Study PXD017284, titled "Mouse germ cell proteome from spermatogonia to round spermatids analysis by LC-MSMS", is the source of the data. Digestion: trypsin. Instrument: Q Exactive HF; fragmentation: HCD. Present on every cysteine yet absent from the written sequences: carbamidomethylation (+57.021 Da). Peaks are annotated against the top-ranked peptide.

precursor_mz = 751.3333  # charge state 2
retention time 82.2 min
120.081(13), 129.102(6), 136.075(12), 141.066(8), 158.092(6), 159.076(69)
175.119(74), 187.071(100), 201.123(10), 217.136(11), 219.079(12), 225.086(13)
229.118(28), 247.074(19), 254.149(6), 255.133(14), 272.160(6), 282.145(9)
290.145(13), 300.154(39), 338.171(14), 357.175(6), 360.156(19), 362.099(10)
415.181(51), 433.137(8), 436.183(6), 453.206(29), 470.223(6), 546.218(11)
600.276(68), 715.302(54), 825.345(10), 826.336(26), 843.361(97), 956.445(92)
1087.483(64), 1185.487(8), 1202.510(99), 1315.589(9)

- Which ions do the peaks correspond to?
  y(1) at 175.119, y(2) at 290.145, y(3) at 453.206, y(4) at 600.276, y(5) at 715.302, y(6) at 843.361, y(7) at 956.445, y(8) at 1087.483, y(9) at 1202.510, y(10) at 1315.589, b(2) at 187.071, b(3) at 300.154, b(4) at 415.181, b(5) at 546.218, y(1)-NH3 at 158.092, y(3)-NH3 at 436.183, y(6)-H2O at 825.345, y(6)-NH3 at 826.336, y(9)-NH3 at 1185.487, b(3)-H2O at 282.145, a(2) at 159.076, a(3) at 272.160, internal LD-CO at 201.123, internal DM-CO at 219.079, internal LD at 229.118, internal DM at 247.074, internal LQD at 357.175, internal LDM at 360.156, Imm-F at 120.081, Imm-Y at 136.075

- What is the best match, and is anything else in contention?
  DALDMLQDFYDR
Confidence in the match: firm, 99%

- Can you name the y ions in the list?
  y1, y2, y3, y4, y5, y6, y7, y8, y9 and y10.

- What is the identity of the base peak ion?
  m/z: 187.071 | Ion: b(2) | Description: the first 2 residues (DA), charge 1+